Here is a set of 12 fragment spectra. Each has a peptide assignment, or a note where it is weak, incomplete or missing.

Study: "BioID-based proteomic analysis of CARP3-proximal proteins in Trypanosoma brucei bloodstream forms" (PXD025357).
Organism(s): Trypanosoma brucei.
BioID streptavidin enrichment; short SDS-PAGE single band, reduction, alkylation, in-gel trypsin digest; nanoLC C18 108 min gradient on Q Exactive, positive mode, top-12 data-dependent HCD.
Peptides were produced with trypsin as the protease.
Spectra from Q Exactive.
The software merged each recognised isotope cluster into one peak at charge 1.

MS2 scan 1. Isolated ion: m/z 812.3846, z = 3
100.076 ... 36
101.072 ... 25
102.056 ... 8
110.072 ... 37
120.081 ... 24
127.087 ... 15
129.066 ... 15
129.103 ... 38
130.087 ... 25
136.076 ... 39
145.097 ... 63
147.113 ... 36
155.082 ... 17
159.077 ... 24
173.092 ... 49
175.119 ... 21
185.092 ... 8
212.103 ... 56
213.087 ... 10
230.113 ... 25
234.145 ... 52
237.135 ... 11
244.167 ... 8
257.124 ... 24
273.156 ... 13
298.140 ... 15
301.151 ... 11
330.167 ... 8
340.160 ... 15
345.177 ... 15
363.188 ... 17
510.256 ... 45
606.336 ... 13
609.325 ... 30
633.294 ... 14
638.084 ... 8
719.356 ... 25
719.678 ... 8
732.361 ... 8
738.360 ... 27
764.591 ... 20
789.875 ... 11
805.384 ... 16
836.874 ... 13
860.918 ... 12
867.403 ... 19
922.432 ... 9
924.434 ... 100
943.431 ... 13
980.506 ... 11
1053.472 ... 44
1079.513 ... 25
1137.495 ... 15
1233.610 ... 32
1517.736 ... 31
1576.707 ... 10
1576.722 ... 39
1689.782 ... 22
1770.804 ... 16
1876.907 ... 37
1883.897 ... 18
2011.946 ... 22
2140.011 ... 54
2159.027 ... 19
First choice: ATGAQIVH(cam)TMSDLEGEEVFESK 0.50 / ATGAQIVHTM(cam)SDLEGEEVFESK 0.15 / ATGAQIVHTMSD(cam)LEGEEVFESK 0.05
These differ only in where the modification sits.
Ion assignments (top candidate):
* 101.072 = Q immonium
* 102.056 = E immonium
* 110.072 = H immonium
* 120.081 = F immonium
* 129.066 = int(GA)
* 129.103 = y1-H2O
* 130.087 = y1-NH3
* 145.097 = a2
* 147.113 = y1
* 155.082 = b2-H2O
* 159.077 = int(TG)
* 173.092 = b2
* 212.103 = b3-H2O
* 230.113 = b3
* 234.145 = y2
* 257.124 = int(GAQ)
* 273.156 = a4
* 301.151 = b4
* 345.177 = y3-H2O
* 363.188 = y3
* 510.256 = y4
* 609.325 = y5
* 738.360 = y6
* 867.403 = y7
* 924.434 = y8
* 1053.472 = y9

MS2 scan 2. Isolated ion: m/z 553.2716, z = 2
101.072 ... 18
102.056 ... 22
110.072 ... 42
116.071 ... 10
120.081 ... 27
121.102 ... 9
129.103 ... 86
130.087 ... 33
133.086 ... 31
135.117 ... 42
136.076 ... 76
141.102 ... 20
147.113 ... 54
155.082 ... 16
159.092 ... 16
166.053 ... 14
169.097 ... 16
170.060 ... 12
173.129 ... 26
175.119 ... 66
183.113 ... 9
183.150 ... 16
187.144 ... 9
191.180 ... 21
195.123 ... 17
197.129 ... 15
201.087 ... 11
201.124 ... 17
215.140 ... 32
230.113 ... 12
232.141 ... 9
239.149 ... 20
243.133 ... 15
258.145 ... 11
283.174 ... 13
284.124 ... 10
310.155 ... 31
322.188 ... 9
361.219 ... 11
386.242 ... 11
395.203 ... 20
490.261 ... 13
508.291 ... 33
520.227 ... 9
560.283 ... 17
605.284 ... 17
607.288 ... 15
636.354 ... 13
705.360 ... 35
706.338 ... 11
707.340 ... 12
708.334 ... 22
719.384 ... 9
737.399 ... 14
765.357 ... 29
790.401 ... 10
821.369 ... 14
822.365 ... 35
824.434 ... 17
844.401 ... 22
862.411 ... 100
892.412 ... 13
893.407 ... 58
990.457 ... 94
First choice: LPADTDLSDR via the M+3 peak 0.85
Mods: none
Chemical formula: C45H75N13O19
Explained intensity: 16%
Species: Trypanosoma brucei
Ion assignments:
* 175.119 = y1
* 183.150 = a2
* 490.261 = y4
* 605.284 = y5
* 706.338 = y6
* 707.340 = y6 isotope
* 821.369 = y7
* 822.365 = y7 isotope
* 892.412 = y8
* 893.407 = y8 isotope

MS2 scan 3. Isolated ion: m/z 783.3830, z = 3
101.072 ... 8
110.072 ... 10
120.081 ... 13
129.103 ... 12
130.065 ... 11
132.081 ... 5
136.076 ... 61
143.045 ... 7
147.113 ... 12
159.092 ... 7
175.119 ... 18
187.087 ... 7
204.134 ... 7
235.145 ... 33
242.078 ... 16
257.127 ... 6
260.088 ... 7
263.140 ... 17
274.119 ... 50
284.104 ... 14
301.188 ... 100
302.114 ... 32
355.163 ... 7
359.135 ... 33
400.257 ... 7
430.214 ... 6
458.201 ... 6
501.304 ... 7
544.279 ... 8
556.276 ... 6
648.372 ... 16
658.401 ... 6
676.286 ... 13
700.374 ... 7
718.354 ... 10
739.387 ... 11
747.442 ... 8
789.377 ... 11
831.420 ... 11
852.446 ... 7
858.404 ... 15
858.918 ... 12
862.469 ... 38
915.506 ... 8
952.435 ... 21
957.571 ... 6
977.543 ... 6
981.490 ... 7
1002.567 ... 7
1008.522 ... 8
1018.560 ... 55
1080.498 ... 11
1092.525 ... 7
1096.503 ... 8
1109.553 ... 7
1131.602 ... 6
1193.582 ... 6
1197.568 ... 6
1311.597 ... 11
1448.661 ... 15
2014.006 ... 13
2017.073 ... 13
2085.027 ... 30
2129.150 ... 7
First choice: VYAGQ(deam)IGPLHNTFETYSFFR 0.60 / VYAGQIGPLHNTFETYSFFR via the M+1 peak 0.10
A deamidated peptide is hard to tell from a heavier isotope of the unmodified one.
Ion assignments (top candidate):
* 110.072 = H immonium
* 120.081 = F immonium
* 136.076 = Y immonium
* 175.119 = y1
* 235.145 = a2
* 263.140 = b2
* 858.404 = y14^2+
* 1096.503 = y8
* 1197.568 = y9
* 1311.597 = y10
* 1448.661 = y11

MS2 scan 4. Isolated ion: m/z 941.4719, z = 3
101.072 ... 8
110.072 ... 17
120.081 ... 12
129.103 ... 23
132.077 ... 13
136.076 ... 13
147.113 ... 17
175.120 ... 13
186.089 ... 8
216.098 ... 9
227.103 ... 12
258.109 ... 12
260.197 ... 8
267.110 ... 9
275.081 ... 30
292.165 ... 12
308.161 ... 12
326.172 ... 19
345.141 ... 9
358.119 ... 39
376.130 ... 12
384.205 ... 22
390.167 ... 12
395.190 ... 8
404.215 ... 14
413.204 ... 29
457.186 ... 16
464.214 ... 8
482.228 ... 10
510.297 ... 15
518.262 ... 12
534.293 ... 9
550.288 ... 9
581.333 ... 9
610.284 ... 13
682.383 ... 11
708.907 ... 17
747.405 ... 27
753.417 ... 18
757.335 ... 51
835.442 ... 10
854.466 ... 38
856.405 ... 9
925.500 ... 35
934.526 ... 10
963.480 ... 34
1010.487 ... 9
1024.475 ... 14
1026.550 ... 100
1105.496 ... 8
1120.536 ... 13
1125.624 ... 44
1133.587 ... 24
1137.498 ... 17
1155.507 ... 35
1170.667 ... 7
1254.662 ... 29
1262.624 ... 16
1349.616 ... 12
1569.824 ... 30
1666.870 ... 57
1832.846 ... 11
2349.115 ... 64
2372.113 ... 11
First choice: ENSSSTPAHIMPPPIEGIESPFVGAEK via the M+1 peak 0.90
Mods: none
Chemical formula: C124H193N31O42S
Explained intensity: 32%
Species: Trypanosoma brucei
Ion assignments:
* 110.072 = H immonium
* 120.081 = F immonium
* 129.103 = y1-H2O
* 147.113 = y1
* 216.098 = a2
* 258.109 = int(GAE)
* 292.165 = int(PPP)
* 404.215 = y4
* 510.297 = int(PIEGI)
* 534.293 = int(PPPIE)
* 747.405 = y7
* 963.480 = y9
* 1024.475 = b10
* 1133.587 = y11
* 1137.498 = b11-H2O
* 1155.507 = b11
* 1262.624 = y12
* 1349.616 = b13
* 1569.824 = y15
* 1666.870 = y16

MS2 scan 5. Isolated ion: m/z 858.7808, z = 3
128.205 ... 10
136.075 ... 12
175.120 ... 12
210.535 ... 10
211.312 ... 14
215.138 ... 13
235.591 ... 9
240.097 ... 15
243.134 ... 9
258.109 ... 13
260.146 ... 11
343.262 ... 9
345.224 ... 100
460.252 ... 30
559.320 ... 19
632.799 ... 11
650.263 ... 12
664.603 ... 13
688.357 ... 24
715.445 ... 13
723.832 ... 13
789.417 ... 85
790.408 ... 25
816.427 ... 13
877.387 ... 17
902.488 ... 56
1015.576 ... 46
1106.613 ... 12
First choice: VVDGC(cam)FAQLQEQALLITEVN(deam)GLR 0.90
Mods: carbamidomethylation on C5 and deamidation on N20
Chemical formula: C112H184N30O37S
Explained intensity: 69%
Species: Trypanosoma brucei
Ion assignments:
* 175.120 = y1
* 215.138 = int(IT)
* 240.097 = int(QE-H2O)
* 258.109 = int(QE)
* 345.224 = y3
* 460.252 = y4
* 559.320 = y5
* 688.357 = y6
* 789.417 = y7
* 877.387 = b8
* 902.488 = y8
* 1015.576 = y9

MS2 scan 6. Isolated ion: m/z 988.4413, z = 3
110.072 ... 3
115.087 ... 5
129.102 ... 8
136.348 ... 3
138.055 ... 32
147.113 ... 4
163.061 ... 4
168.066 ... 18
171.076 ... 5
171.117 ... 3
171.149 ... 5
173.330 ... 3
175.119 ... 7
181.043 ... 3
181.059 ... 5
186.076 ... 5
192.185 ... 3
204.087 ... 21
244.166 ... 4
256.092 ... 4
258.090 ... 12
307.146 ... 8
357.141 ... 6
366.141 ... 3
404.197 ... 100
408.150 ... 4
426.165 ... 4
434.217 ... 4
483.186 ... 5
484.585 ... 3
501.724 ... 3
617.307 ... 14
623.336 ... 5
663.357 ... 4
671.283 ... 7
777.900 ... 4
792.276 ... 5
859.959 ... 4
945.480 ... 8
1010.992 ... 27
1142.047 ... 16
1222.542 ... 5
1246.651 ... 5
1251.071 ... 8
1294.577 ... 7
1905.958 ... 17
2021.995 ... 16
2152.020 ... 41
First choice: ESGTSGC(cam)MMDTSGTNTVTKAGGTIGGVPC(cam)K via the M+2 peak 0.75 / ESGTSGC(cam)MMDTSGTN(deam)TVTKAGGTIGGVPC(cam)K via the M+1 peak 0.15
A deamidated peptide is hard to tell from a heavier isotope of the unmodified one.
Species: Trypanosoma brucei
Ion assignments (top candidate):
* 129.102 = y1-H2O
* 147.113 = y1
* 256.092 = b3-H2O
* 258.090 = int(PC(cam))
* 307.146 = y2
* 357.141 = b4-H2O
* 404.197 = y3
* 617.307 = y6
* 623.336 = y13^2+
* 792.276 = b8-H2O
* 945.480 = y10
* 1010.992 = y21^2+
* 1142.047 = y23^2+
* 1905.958 = y20
* 2152.020 = y22

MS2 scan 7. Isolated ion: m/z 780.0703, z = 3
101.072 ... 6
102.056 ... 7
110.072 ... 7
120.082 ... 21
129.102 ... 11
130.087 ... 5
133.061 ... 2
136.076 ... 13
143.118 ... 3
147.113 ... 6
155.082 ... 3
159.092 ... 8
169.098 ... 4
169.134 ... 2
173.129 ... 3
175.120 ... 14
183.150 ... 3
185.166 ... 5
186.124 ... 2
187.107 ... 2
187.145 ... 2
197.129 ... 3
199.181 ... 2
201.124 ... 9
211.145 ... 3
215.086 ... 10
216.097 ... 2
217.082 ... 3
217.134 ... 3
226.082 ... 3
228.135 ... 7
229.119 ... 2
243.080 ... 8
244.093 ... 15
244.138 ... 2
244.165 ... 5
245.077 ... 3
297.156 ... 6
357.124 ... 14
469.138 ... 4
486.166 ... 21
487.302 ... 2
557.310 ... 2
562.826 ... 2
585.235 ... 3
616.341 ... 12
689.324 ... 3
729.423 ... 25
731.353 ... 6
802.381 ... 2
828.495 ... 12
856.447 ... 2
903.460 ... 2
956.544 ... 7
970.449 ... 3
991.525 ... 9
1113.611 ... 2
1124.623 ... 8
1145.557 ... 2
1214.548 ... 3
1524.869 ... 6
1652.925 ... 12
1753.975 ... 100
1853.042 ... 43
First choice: C(pyrocam)VNEVTQRPFPAQVIEQALR 0.75
Ion assignments:
* 101.072 = Q immonium
* 102.056 = E immonium
* 120.082 = F immonium
* 169.098 = int(PA)
* 173.129 = int(VT-CO)
* 175.120 = y1
* 201.124 = int(VT)
* 215.086 = a2
* 216.097 = int(NE-CO)
* 226.082 = int(NE-H2O)
* 228.135 = int(QV)
* 229.119 = int(EV)
* 243.080 = b2
* 244.093 = int(NE)
* 297.156 = int(PAQ)
* 357.124 = b3
* 469.138 = b4-NH3
* 486.166 = b4
* 487.302 = y4
* 562.826 = y10^2+
* 585.235 = b5
* 616.341 = y5
* 729.423 = y6
* 828.495 = y7
* 956.544 = y8
* 970.449 = b8
* 1524.869 = y13
* 1652.925 = y14
* 1753.975 = y15
* 1853.042 = y16

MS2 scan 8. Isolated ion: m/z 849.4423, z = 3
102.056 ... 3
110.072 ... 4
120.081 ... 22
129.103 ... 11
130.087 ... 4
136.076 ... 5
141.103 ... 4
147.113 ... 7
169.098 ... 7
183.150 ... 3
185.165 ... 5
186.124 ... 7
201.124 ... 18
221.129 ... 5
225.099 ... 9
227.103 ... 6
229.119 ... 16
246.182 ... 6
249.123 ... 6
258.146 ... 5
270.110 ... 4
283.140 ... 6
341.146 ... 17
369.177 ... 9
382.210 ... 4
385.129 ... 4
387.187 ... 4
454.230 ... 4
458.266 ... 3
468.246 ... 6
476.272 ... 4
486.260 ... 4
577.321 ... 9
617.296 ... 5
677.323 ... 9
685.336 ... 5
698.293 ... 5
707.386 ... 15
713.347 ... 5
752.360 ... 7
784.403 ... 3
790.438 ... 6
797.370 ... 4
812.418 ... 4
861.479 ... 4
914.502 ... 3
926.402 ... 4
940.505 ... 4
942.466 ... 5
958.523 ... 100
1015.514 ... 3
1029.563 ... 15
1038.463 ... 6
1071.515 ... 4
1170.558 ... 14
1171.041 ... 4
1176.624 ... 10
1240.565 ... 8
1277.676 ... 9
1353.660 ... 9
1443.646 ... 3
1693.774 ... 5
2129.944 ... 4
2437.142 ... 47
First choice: no reliable match

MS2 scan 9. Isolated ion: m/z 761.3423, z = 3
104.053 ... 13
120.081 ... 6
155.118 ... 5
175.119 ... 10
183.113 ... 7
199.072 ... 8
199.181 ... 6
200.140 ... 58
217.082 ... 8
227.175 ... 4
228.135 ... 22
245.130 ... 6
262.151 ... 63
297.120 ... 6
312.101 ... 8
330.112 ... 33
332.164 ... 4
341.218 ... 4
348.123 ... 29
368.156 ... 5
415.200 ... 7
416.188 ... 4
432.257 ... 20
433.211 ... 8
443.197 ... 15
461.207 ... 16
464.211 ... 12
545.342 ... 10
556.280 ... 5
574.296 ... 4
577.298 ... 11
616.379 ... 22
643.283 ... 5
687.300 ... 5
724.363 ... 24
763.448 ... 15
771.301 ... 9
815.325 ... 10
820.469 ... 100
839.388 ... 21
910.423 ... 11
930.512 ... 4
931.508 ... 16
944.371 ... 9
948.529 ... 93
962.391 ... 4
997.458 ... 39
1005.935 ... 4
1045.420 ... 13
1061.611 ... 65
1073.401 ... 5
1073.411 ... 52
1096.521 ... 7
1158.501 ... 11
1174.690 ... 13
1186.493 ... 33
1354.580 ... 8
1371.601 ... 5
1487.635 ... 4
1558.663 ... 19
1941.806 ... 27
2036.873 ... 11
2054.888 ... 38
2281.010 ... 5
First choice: NILGYTDEELVSADFISDSR and a calcium ion in place of two protons (+37.947 Da), position not fixed by the fragments 0.90
Species: Trypanosoma brucei
Ion assignments:
* 120.081 = F immonium
* 175.119 = y1
* 199.072 = int(TD-H2O)
* 199.181 = int(IL-CO)
* 200.140 = a2
* 217.082 = int(TD)
* 227.175 = int(IL)
* 228.135 = b2
* 262.151 = y2
* 341.218 = b3
* 464.211 = y4
* 577.298 = y5
* 724.363 = y6
* 839.388 = y7
* 910.423 = y8
* 944.371 = b8
* 962.391 = y17-H2O^2+
* 997.458 = y9
* 1045.420 = a9
* 1073.411 = b9
* 1096.521 = y10
* 1158.501 = a10
* 1186.493 = b10
* 1354.580 = b12-H2O
* 1487.635 = y13-H2O
* 1558.663 = b14
* 1941.806 = y17
* 2036.873 = y18-H2O
* 2054.888 = y18

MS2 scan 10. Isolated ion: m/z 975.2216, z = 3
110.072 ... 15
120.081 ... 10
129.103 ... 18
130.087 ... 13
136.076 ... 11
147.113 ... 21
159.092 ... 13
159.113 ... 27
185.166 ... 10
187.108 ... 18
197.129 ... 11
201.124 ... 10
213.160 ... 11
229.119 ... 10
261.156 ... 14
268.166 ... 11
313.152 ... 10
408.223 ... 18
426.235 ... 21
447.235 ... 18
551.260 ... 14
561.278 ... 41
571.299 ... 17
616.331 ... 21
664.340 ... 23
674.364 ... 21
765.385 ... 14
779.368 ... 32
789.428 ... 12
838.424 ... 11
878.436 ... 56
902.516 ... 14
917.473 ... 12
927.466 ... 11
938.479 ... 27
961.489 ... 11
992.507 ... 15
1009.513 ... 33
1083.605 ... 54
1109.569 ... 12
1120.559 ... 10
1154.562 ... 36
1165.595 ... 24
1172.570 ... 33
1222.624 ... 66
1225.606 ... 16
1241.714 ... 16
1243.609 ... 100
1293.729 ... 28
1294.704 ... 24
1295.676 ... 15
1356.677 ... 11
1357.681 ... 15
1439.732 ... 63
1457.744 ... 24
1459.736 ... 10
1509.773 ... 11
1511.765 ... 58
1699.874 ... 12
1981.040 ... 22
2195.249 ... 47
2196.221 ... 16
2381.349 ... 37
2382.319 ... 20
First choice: SVGSLVSVPVIH(cam)GEVLPLPGELGVIEAAK 0.30
Ion assignments:
* 110.072 = H immonium
* 129.103 = y1-H2O
* 130.087 = y1-NH3
* 147.113 = y1
* 159.113 = a2
* 187.108 = b2
* 201.124 = y2-NH3
* 268.166 = int(LPG)
* 313.152 = b4-H2O
* 426.235 = b5-H2O
* 1083.605 = y11
* 2195.249 = y21
* 2381.349 = y23

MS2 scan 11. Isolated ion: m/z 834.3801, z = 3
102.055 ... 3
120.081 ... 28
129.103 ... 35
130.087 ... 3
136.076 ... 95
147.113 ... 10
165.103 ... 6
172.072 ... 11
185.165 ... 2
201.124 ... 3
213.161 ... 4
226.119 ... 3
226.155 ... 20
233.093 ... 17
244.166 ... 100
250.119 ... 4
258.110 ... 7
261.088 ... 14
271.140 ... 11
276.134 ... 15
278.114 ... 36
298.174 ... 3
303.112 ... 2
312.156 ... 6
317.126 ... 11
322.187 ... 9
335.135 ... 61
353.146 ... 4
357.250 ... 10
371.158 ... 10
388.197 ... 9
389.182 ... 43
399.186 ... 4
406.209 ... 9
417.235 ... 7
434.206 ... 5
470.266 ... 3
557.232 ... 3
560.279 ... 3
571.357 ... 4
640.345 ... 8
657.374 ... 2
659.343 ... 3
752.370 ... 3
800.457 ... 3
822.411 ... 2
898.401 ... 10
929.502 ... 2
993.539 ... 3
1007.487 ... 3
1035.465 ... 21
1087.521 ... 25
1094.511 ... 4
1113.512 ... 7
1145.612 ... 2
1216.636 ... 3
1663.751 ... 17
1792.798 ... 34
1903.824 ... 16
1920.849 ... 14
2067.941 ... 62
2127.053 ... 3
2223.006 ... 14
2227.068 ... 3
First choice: not identified

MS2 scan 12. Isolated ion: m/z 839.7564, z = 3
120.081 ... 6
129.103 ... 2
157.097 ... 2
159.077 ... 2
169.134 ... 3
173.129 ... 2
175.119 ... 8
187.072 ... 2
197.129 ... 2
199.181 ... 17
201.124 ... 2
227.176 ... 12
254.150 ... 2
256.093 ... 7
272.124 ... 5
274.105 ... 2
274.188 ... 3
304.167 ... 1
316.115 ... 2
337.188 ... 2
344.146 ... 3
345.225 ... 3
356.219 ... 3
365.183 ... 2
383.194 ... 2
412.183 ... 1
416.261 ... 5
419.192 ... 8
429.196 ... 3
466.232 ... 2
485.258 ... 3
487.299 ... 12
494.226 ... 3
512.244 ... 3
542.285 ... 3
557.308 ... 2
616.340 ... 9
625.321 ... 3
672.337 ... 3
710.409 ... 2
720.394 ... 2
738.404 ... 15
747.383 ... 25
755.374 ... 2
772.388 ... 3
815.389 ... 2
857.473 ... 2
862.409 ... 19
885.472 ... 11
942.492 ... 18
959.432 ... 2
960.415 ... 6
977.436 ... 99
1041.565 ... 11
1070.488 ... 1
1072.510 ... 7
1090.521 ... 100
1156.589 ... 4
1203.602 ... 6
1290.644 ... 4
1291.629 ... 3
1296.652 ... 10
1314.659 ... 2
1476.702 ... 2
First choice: IIEEGPVFGVDASIIN(deam)DMEAAAVR 0.99
Mods: deamidation on N16
Chemical formula: C110H177N27O38S
Explained intensity: 94%
Species: Trypanosoma brucei
Ion assignments:
* 120.081 = F immonium
* 129.103 = int(GV-CO)
* 157.097 = int(GV)
* 159.077 = int(AS)
* 169.134 = int(PV-CO)
* 173.129 = int(SI-CO)
* 175.119 = y1
* 187.072 = int(EG)
* 197.129 = int(PV)
* 199.181 = a2
* 201.124 = int(SI)
* 227.176 = b2
* 254.150 = int(GPV)
* 256.093 = int(DAS-H2O)
* 272.124 = int(GVD)
* 274.105 = int(DAS)
* 274.188 = y2
* 304.167 = int(VFG)
* 316.115 = int(EEG)
* 344.146 = int(IN(deam)D)
* 345.225 = y3
* 356.219 = b3
* 383.194 = int(EGPV)
* 416.261 = y4
* 419.192 = int(FGVD)
* 429.196 = int(IEEG)
* 485.258 = b4
* 487.299 = y5
* 542.285 = b5
* 616.340 = y6
* 672.337 = y13-H2O^2+
* 710.409 = a7
* 720.394 = b7-H2O
* 738.404 = b7
* 747.383 = y7
* 857.473 = a8
* 862.409 = y8
* 885.472 = b8
* 942.492 = b9
* 959.432 = y9-H2O
* 960.415 = y9-NH3
* 977.436 = y9
* 1041.565 = b10
* 1072.510 = y10-H2O
* 1090.521 = y10
* 1156.589 = b11
* 1203.602 = y11
* 1290.644 = y12
* 1296.652 = b13-H2O
* 1314.659 = b13
* 1476.702 = y14